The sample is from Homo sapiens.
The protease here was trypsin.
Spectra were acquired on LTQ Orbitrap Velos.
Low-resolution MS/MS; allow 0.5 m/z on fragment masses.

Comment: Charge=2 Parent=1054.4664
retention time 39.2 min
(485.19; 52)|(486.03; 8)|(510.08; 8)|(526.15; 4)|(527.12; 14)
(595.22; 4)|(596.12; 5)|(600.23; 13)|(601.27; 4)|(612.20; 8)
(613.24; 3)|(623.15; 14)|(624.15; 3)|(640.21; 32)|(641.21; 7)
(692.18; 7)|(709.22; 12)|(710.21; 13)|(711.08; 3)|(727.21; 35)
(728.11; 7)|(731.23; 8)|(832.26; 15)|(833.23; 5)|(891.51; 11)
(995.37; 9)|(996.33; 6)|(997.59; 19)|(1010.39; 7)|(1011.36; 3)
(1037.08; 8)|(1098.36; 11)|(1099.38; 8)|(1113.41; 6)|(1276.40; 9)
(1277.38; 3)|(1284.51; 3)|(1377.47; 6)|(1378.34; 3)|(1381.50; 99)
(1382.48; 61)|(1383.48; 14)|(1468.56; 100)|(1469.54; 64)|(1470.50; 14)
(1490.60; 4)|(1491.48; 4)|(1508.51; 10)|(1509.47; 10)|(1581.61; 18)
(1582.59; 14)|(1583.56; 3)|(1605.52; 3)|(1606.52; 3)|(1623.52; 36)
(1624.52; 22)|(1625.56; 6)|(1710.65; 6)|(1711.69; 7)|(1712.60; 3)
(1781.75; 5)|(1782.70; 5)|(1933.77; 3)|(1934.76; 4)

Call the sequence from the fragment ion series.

The 2+ precursor at m/z 1054.4664 corresponds to a neutral mass of 2106.918 Da.

y series from the C-terminal end, starting value H2O + H+ (19.018):
y ion 485.19: +466.17 = a gap that this step does not resolve
y ion 600.23: +115.04 = D
y ion 731.23: +131.00 = M
y ion 832.26: +101.03 = T
y ion 995.37: +163.11 = Y
y ion 1098.36: +102.99 = C
y ion 1284.51: +186.15 = W
y ion 1381.50: +96.99 = P
y ion 1468.56: +87.06 = S
y ion 1581.61: +113.05 = L/I
y ion 1710.65: +129.04 = E
y ion 1781.75: +71.10 = A
From the end of the y ladder to the whole peptide (MH+): 326.18 = possibly Y + Y

b series, reading in from the N-terminus, initial value a proton (1.007):
b ion 527.12: +526.11 = a gap that this step does not resolve
b ion 640.21: +113.09 = L/I
b ion 727.21: +87.00 = S
b ion 1010.39: +283.18 = a gap that fits P + W (order open)
b ion 1113.41: +103.02 = C
b ion 1276.40: +162.99 = Y
b ion 1377.47: +101.07 = T
b ion 1508.51: +131.04 = M
b ion 1623.52: +115.01 = D
b ion 1933.77: +310.25 = a gap that fits F + Y, or M(+15.99) + Y (order open)
Subtract the last b ion from the whole peptide (MH+, less water): 156.14 = R

That gives {326.18}AELSPWCYTMD{310.25}R; these steps do not settle the rest. L stands for leucine or isoleucine, which have the same mass.

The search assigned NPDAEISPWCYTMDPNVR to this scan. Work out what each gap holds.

326.18 Da is NPD, whose residues add up to 326.123.
310.25 Da is PNV, whose residues add up to 310.164.
Whole peptide: calculated 2106.914 Da, measured 2106.918.

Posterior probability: 99%
Interpreted peaks: 485.19 = y4; 486.03 = y4 isotope; 510.08 = b5-NH3; 527.12 = b5; 600.23 = y5; 601.27 = y5 isotope; 612.20 = a6; 623.15 = b6-NH3; 624.15 = b6-NH3 isotope; 640.21 = b6; 641.21 = b6 isotope; 709.22 = b7-H2O; 710.21 = b7-NH3; 711.08 = b7-NH3 isotope; 727.21 = b7; 728.11 = b7 isotope; 731.23 = y6; 832.26 = y7; 833.23 = y7 isotope; 891.51 = y15 2+; 995.37 = y8; 996.33 = y8 isotope; 997.59 = y17 2+; 1010.39 = b9; 1011.36 = b9 isotope; 1098.36 = y9; 1099.38 = y9 isotope; 1113.41 = b10; 1276.40 = b11; 1277.38 = b11 isotope; 1284.51 = y10; 1377.47 = b12; 1378.34 = b12 isotope; 1381.50 = y11; 1382.48 = y11 isotope; 1468.56 = y12; 1469.54 = y12 isotope; 1490.60 = b13-H2O; 1508.51 = b13; 1509.47 = b13 isotope; 1581.61 = y13; 1582.59 = y13 isotope; 1605.52 = b14-H2O; 1623.52 = b14; 1624.52 = b14 isotope; 1710.65 = y14; 1711.69 = y14 isotope; 1781.75 = y15; 1782.70 = y15 isotope; 1933.77 = b17; 1934.76 = b17 isotope